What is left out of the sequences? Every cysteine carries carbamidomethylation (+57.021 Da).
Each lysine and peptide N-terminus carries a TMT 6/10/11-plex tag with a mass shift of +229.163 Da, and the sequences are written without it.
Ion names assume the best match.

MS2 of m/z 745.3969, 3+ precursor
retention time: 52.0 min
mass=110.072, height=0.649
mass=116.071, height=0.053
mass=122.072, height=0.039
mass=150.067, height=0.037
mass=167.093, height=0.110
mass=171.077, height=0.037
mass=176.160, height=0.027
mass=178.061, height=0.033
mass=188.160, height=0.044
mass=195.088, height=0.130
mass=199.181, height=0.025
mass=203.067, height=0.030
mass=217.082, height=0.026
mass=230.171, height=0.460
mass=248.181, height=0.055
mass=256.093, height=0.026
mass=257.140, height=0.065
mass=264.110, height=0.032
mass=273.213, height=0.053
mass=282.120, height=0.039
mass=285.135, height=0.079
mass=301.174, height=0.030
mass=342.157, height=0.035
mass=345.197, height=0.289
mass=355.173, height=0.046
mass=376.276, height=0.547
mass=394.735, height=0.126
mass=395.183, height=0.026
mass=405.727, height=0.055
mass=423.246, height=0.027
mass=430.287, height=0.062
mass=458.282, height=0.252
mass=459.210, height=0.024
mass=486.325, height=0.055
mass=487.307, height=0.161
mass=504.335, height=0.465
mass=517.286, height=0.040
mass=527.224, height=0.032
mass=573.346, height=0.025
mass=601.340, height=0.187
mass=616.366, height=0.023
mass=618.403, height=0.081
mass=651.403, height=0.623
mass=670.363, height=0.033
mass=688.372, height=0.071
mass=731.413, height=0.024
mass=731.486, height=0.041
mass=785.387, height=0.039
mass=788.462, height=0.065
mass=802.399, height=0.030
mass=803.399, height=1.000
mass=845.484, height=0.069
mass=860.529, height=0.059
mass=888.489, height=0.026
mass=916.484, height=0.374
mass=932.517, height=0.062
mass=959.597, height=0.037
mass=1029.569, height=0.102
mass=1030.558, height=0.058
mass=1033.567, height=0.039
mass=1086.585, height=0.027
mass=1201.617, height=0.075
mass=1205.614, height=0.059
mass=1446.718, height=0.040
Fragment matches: 110.072 is H immonium, 167.093 is GH-CO internal, 195.088 is GH internal, 203.067 is SD internal, 217.082 is DT internal, 230.171 is tag ion, 257.140 is HF-CO internal, 264.110 is SGH-H2O internal, 282.120 is SGH internal, 285.135 is HF internal, 342.157 is GHF internal, 345.197 is b1, 376.276 is y1, 394.735 is y4^2, 423.246 is y5^2, 430.287 is a2, 458.282 is b2, 459.210 is LE[+14.0157]SD internal, 486.325 is y2-H2O, 487.307 is y2-NH3, 504.335 is y2, 517.286 is y7^2, 573.346 is a3, 601.340 is b3, 651.403 is y3, 670.363 is b4-H2O, 688.372 is b4, 785.387 is b5-H2O, 788.462 is y4, 803.399 is b5, 845.484 is y5, 888.489 is a6, 916.484 is b6, 932.517 is y6, 1029.569 is b7, 1033.567 is y7, 1086.585 is b8, 1201.617 is b9, 1205.614 is y9, 1446.718 is b12
Top hit: DLE[+14.0157]SDIIGDTSGHFQK (prob. 0.90)
Monoisotopic mass: 2233.1632 Da; Bond coverage: 15 of 15; Precursor neutral mass: 2233.169 Da

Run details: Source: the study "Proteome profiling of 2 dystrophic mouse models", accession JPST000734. Sample organism: Mus musculus. The sample: strain: C57BL/6 background; material: tibialis anterior muscle; health: mixed: healthy and Duchenne muscular dystrophy models; time: 16 weeks of age; multiplexed genotypes: wild type, mdx, mdx52 (3 mice each); fraction: IEF fraction 34. The digestion used trypsin. The peptide ions were fragmented by HCD; the mass spectrometer was Q Exactive.